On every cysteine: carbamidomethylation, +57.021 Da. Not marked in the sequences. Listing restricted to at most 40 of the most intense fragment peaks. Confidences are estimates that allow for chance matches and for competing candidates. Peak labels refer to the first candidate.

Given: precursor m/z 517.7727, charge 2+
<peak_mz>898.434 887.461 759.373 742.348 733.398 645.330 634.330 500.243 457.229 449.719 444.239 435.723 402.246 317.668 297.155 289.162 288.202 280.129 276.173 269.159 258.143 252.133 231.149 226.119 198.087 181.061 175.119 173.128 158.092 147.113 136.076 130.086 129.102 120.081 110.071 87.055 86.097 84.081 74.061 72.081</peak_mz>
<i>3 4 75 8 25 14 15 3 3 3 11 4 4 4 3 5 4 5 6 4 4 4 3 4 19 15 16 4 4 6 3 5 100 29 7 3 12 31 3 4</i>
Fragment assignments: y1 +R = 175.119, y2 +L = 288.202, y3 +N = 402.246, y5 +EN = 645.330, y6 +N = 759.373, y7 +K = 887.461, y7^2 = 444.239, b2 +FK = 276.173, y1-17 = 158.092, y6-17 = 742.348, y7-17^2 = 435.723, immonium K-17 = 84.081, immonium L/I = 86.097, immonium N = 87.055, immonium F = 120.081
Assignment: FKNENNLR [firm]
Chemical formula: C44H71N15O14
Calculated monoisotopic mass: 1033.5305 Da
Share of listed intensity explained: 47%
Cleavages seen: 6 of 7
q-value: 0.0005
Measured neutral mass: 1033.531 Da
Stretches of unproven order: E4-N5

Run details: The specimen is from Mytilus edulis. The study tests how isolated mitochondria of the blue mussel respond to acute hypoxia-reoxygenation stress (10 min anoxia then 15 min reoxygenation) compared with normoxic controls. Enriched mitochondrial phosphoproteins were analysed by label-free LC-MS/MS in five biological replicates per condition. The proteins had been digested by trypsin. Instrument | Q Exactive.